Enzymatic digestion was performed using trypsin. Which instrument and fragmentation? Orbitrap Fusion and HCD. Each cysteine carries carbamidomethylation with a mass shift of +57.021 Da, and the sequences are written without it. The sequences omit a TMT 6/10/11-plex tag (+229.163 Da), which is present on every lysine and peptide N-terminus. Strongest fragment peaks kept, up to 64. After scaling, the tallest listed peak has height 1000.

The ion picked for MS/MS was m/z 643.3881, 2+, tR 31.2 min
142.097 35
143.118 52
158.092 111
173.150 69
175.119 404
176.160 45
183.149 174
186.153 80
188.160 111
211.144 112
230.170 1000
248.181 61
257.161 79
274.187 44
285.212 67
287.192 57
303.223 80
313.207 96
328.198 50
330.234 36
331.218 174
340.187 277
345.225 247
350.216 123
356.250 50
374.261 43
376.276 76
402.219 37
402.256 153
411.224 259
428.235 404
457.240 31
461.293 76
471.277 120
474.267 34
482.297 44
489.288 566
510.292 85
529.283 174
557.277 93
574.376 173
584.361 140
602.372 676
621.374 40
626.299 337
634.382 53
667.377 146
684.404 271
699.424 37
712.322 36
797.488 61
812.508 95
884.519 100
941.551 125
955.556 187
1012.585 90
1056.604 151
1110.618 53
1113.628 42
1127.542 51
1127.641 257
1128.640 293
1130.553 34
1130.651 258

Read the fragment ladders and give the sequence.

Precursor neutral mass is 1284.762 Da (m/z 643.3881, charge state 2+).

y series, read from the C-terminus, beginning at water plus a proton (19.018):
y1 175.119: +156.101 = R
y2 274.187: +99.068 = V
y3 345.225: +71.038 = A
y4 474.267: +129.042 = E
y6 684.404: +210.137 = a gap that could be L/I + P
y7 797.488: +113.084 = L/I
y8 884.519: +87.031 = S
y9 955.556: +71.037 = A
From the final y ion to the whole peptide (MH+): 330.21 = T with the terminal +229.16

b-ion ladder, read starting at the N-terminus, from a single proton (1.007):
b1 331.218: +330.211 = T with the terminal +229.16
b2 402.256: +71.038 = A
b3 489.288: +87.032 = S
b4 602.372: +113.084 = L/I
b5 699.424: +97.052 = P
b6 812.508: +113.084 = L/I
b7 941.551: +129.043 = E
b8 1012.585: +71.034 = A
Gap between the last b ion and the whole peptide (MH+, less water): 255.17 = a gap that could be R + V

Calculated mass 1284.760 Da; matched peptide TASIPLEAVR. These steps cannot tell L from I.

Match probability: 99%
Annotated peaks: 175.119 -> y1, 274.187 -> y2, 345.225 -> y3, 474.267 -> y4, 684.404 -> y6, 797.488 -> y7, 884.519 -> y8, 955.556 -> y9, 331.218 -> b1, 402.256 -> b2, 489.288 -> b3, 602.372 -> b4, 699.424 -> b5, 812.508 -> b6, 941.551 -> b7, 1012.585 -> b8, 158.092 -> y1-NH3, 257.161 -> y2-NH3, 328.198 -> y3-NH3, 457.240 -> y4-NH3, 667.377 -> y6-NH3, 471.277 -> b3-H2O, 584.361 -> b4-H2O, 303.223 -> a1, 374.261 -> a2, 461.293 -> a3, 574.376 -> a4, 634.382 -> precursor-H2O(2+), 183.149 -> int IP-CO, 211.144 -> int IP, 340.187 -> int PLE, 411.224 -> int PLEA, 510.292 -> int PLEAV, 230.170 -> intact tag